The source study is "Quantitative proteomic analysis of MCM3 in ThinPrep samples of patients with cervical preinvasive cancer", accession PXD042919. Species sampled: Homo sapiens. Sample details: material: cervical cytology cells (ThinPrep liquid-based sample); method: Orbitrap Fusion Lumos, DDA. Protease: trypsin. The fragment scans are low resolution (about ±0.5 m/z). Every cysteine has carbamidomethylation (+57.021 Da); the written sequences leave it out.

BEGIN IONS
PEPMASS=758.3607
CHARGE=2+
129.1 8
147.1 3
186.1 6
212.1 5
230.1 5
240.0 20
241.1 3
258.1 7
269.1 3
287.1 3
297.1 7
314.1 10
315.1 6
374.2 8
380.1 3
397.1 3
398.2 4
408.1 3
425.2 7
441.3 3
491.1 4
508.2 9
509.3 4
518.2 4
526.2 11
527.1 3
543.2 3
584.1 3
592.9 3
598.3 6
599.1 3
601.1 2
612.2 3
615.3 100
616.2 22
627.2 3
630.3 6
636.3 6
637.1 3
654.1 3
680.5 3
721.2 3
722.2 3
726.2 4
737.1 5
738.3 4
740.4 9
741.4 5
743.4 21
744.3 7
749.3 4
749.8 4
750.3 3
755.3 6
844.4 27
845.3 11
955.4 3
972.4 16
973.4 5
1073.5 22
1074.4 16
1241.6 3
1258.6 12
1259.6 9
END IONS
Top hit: EQGQTQTQPGSGQR[Methyl]
Est. probability: 0.85
Formula: C59H98N22O25
Calculated mass: 1514.7073 Da
Cleavages seen: 9 of 13
Organism: Homo sapiens
Neutral mass: 1514.707 Da
Stretches of unproven order: E1-Q2, G10-S11, G12-R14
Assigned peaks:
615.3  y6
844.4  y8
1073.5  y10
616.2  y6 isotope
743.4  y7
240.0  b2-H2O
972.4  y9
1074.4  y10 isotope
1258.6  y12
526.2  b5-H2O
845.3  y8 isotope
1259.6  y12 isotope
374.2  y3
297.1  b3-H2O
425.2  b4-H2O
744.3  y7 isotope
258.1  b2
598.3  y6-NH3
315.1  b3
755.3  b7-H2O
973.4  y9 isotope
230.1  a2
518.2  y5
287.1  a3
955.4  y9-NH3
1241.6  y12-NH3